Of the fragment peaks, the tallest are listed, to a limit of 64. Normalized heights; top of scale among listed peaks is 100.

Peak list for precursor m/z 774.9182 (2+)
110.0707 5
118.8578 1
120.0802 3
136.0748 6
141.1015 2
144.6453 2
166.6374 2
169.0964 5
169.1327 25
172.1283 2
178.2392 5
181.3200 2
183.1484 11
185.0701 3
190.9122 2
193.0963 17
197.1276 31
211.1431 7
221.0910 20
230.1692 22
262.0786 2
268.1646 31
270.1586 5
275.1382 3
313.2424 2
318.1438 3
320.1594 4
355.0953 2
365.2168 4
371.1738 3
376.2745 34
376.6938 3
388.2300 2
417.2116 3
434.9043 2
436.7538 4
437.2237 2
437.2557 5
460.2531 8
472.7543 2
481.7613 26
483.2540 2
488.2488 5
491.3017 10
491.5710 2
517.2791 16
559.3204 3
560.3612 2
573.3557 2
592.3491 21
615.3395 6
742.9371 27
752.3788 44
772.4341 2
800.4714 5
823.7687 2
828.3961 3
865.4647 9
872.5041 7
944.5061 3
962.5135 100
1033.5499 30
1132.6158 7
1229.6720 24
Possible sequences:
  GYVPVAPIC[Carbamidomethyl]TDK[TMT6plex], 99%
Modifications: carbamidomethylation on C9 and a TMT 6/10/11-plex tag on K12; Molecular formula: C67[13C]4H114N15[15N]O20S; Theoretical neutral mass: 1547.8221 Da; Precursor mass error: -0.1 ppm; Bond coverage: 10 of 11; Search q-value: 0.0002; Source protein: Putative protein-lysine deacylase ABHD14B (ABHD14B, A0ABI8A1N4); Residues: 130-141; Species: Felis catus; Precursor neutral mass: 1547.822 Da
What each peak is: 376.2745 y1; 491.3017 y2; 592.3491 y3; 752.3788 y4; 865.4647 y5; 962.5135 y6; 481.7613 y6 2+; 1033.5499 y7; 517.2791 y7 2+; 1132.6158 y8; 1229.6720 y9; 615.3395 y9 2+; 221.0910 b2; 320.1594 b3; 417.2116 b4; 944.5061 y6-H2O; 472.7543 y6-H2O 2+; 193.0963 a2; 141.1015 internal AP-CO; 169.0964 internal AP; 169.1327 internal VP-CO; 183.1484 internal PI-CO; 197.1276 internal VP; 211.1431 internal PI; 268.1646 internal PVA; 365.2168 internal PVAP; 371.1738 internal PIC[Carbamidomethyl]; 136.0748 imm. Y; 230.1692 tag ion

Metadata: The biological source of the sample is Felis catus. Sample conditions: material: kidney cortex. Protease used: trypsin. Measurements were performed with Orbitrap Fusion Lumos as the instrument.